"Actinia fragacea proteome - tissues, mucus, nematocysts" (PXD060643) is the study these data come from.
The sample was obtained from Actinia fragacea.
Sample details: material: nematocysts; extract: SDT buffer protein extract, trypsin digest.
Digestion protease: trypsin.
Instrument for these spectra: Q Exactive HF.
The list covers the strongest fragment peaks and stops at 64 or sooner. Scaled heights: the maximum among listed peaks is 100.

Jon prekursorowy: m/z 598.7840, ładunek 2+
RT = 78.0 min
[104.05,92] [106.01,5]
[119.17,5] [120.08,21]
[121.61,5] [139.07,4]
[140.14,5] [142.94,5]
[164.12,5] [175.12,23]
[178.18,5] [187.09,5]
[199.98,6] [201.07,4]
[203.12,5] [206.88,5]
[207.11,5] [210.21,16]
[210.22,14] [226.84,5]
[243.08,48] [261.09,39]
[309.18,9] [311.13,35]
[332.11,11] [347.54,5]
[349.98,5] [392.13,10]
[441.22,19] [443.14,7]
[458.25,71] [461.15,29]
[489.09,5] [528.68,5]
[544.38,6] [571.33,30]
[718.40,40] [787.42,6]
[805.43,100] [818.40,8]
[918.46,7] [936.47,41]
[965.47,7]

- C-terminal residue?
  R, arginine.

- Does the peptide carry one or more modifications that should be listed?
  Yes, it has acetylation on the N-terminus.

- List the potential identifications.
  [Acetyl]-SMMSFLPWR (confident, 99%)

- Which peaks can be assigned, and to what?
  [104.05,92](immonium M) [106.01,5](?)
[119.17,5](?) [120.08,21](immonium F)
[121.61,5](?) [139.07,4](?)
[140.14,5](?) [142.94,5](?)
[164.12,5](?) [175.12,23](y1)
[178.18,5](?) [187.09,5](?)
[199.98,6](?) [201.07,4](?)
[203.12,5](?) [206.88,5](?)
[207.11,5](?) [210.21,16](?)
[210.22,14](?) [226.84,5](?)
[243.08,48](b2-H2O) [261.09,39](b2)
[309.18,9](?) [311.13,35](?)
[332.11,11](?) [347.54,5](?)
[349.98,5](?) [392.13,10](b3)
[441.22,19](y3-NH3) [443.14,7](?)
[458.25,71](y3) [461.15,29](b4-H2O)
[489.09,5](?) [528.68,5](?)
[544.38,6](?) [571.33,30](y4)
[718.40,40](y5) [787.42,6](y6-H2O)
[805.43,100](y6) [818.40,8](?)
[918.46,7](y7-H2O) [936.47,41](y7)
[965.47,7](?)

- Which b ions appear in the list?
  b2 and b3.